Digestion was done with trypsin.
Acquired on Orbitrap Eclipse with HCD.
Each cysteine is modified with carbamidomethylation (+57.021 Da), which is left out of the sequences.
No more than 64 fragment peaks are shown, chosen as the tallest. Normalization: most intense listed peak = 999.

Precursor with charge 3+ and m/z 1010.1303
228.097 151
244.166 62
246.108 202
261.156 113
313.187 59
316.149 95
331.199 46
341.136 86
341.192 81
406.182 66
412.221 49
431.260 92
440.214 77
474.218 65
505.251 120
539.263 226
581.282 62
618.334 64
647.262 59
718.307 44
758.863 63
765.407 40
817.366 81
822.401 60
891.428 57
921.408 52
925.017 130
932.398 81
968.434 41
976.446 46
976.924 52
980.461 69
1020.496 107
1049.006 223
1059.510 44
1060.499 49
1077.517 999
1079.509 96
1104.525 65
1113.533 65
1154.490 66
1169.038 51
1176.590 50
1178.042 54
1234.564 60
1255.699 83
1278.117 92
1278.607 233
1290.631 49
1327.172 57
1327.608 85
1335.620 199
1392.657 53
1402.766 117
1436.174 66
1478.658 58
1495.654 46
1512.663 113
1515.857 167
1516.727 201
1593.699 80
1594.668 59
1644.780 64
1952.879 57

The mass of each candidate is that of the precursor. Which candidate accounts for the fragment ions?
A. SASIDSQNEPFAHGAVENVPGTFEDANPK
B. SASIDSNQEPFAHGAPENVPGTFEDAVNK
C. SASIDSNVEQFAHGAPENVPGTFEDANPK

(B)
b and y ions matched: 14 for A, 22 for B and 6 for C.

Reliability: 0.99
Fragment annotation:
| m/z | ion |
|---|---|
| 228.097 | b(3)-H2O |
| 246.108 | b(3) |
| 261.156 | y(2) |
| 316.149 | internal SID |
| 431.260 | y(4) |
| 440.214 | internal PENV |
| 474.218 | b(5) |
| 539.263 | y(10)^2+ |
| 581.282 | internal PFAHGA |
| 647.262 | internal PGTFED |
| 758.863 | y(14)^2+ |
| 822.401 | y(7) |
| 891.428 | y(17)^2+ |
| 932.398 | b(9) |
| 976.446 | b(19)^2+ |
| 980.461 | y(9) |
| 1049.006 | y(20)^2+ |
| 1059.510 | y(10)-H2O |
| 1060.499 | y(10)-NH3 |
| 1077.517 | y(10) |
| 1104.525 | y(21)-H2O^2+ |
| 1113.533 | y(21)^2+ |
| 1169.038 | b(23)-NH3^2+ |
| 1176.590 | y(11) |
| 1234.564 | y(23)^2+ |
| 1278.117 | y(24)^2+ |
| 1290.631 | y(12) |
| 1335.620 | y(25)^2+ |
| 1495.654 | b(15)-NH3 |
| 1512.663 | b(15) |
| 1516.727 | y(14) |
| 1644.780 | y(16) |